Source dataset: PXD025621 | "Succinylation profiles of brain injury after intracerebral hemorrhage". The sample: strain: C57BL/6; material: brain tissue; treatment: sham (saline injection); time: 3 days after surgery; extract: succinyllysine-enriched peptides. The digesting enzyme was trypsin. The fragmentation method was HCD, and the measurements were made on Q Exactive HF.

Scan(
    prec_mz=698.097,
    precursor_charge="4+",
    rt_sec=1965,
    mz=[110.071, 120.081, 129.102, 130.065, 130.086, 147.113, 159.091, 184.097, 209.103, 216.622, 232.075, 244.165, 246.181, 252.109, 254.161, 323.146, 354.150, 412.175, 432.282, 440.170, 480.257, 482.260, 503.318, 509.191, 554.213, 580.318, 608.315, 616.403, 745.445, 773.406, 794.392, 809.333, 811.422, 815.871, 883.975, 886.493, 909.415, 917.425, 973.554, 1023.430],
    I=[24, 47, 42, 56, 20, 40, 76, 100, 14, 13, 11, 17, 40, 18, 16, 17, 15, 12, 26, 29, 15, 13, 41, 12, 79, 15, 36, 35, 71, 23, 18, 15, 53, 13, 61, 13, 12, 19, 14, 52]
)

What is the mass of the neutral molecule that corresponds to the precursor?
The expression (m/z − 1.00728) × 4 evaluates to 2788.359 Da.

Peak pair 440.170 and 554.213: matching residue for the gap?
The interval measures 114.043 and matches asparagine (N), residue mass 114.043.

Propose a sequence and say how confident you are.
AC(+57.02)AHNPTGVDPRPEQWK(+100.02)EIASVVK
Est. probability: 0.90

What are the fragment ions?
147.113: y1 | 246.181: y2 | 432.282: y4 | 503.318: y5 | 616.403: y6 | 745.445: y7 | 973.554: y8 | 580.318: y9²⁺ | 883.975: y14²⁺ | 232.075: b2 | 440.170: b4 | 554.213: b5 | 809.333: b8 | 1023.430: b10 | 815.871: b15²⁺ | 129.102: y1-H2O | 130.086: y1-NH3 | 412.175: a4 | 209.103: internal AH | 252.109: internal HN | 254.161: internal PR | 323.146: internal AHN | 480.257: internal PRPE | 608.315: internal PRPEQ | 794.392: internal PRPEQW | 110.071: imm(H) | 159.091: imm(W)

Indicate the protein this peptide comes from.
Aspartate aminotransferase, mitochondrial (Got2, P05202), residues 211 to 234.

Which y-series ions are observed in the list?
y1, y2, y4, y5, y6, y7, y8, y9 and y14.

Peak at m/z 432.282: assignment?
At m/z 432.282: y4, corresponding to the last 4 residues (SVVK), charge 1+.